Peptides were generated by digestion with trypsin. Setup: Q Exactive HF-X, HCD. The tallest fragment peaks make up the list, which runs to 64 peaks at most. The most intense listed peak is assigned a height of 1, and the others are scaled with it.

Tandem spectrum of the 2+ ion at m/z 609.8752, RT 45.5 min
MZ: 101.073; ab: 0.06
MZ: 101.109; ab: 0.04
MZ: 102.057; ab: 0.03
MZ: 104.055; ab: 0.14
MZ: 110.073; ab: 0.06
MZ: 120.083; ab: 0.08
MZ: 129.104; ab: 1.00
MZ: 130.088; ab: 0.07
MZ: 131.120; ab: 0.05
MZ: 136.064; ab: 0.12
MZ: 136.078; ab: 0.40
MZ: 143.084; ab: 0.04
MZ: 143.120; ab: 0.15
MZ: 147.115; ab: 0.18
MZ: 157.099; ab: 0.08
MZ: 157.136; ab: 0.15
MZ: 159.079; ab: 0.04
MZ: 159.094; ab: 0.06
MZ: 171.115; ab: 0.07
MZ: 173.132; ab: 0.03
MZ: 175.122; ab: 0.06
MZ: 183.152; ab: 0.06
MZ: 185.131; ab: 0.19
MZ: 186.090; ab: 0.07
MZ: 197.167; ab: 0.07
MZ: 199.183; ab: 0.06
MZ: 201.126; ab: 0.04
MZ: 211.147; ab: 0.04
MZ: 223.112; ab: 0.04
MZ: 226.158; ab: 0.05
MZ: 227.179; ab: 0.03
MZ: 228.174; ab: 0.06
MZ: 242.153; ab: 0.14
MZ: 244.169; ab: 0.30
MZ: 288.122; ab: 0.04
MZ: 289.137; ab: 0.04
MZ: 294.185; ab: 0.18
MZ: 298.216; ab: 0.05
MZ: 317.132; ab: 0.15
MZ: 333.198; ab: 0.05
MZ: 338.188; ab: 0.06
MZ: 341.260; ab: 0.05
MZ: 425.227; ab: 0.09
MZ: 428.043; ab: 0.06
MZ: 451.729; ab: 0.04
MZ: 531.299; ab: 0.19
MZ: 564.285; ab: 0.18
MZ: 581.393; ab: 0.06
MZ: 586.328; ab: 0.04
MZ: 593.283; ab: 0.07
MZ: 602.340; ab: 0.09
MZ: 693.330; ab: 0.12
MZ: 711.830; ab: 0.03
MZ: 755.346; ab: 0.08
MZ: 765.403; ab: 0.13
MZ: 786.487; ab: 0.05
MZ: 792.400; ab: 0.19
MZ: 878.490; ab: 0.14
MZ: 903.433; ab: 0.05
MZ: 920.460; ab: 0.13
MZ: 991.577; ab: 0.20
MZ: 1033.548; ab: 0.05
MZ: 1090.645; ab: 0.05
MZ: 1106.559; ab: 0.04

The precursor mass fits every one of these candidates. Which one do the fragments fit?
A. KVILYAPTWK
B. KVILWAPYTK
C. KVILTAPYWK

A: KVILYAPTWK. Matched fragment ions of the b and y series: 10 for A, 7 for B and 8 for C.

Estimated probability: 0.99
Peak labels: 147.115 is y1, 333.198 is y2, 531.299 is y4, 602.340 is y5, 765.403 is y6, 878.490 is y7, 991.577 is y8, 1090.645 is y9, 228.174 is b2, 341.260 is b3, 129.104 is y1-H2O, 130.088 is y1-NH3, 211.147 is b2-NH3, 101.109 is a1, 136.078 is immonium Y, 159.094 is immonium W